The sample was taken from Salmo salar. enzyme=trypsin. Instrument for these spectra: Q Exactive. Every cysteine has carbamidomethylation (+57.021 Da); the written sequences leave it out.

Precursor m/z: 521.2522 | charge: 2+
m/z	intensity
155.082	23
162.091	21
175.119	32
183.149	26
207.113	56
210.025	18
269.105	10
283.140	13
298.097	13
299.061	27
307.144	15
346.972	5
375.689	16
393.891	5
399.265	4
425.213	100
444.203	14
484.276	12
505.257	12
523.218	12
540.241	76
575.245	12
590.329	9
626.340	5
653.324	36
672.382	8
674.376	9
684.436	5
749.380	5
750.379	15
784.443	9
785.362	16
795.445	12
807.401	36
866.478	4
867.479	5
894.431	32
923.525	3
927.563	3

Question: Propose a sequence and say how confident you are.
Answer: FSGPLN[Deamidated]YSR
Probability: 0.99

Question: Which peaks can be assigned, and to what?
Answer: 425.213 -> y3, 540.241 -> y4, 207.113 -> a2, 653.324 -> y5, 807.401 -> y7, 894.431 -> y8, 175.119 -> y1, 155.082 -> int GP, 375.689 -> y6(2+), 750.379 -> y6, 523.218 -> y4-NH3

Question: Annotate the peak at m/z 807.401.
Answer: m/z 807.401, ion y7, the last 7 residues (GPLNYSR), charge 1+.

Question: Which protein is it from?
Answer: Lumican (lum, A0A1S3N0Y4), residues 319 to 327 (not unique: other genes encoding it, 1).

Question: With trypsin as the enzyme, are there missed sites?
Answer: The peptide contains none.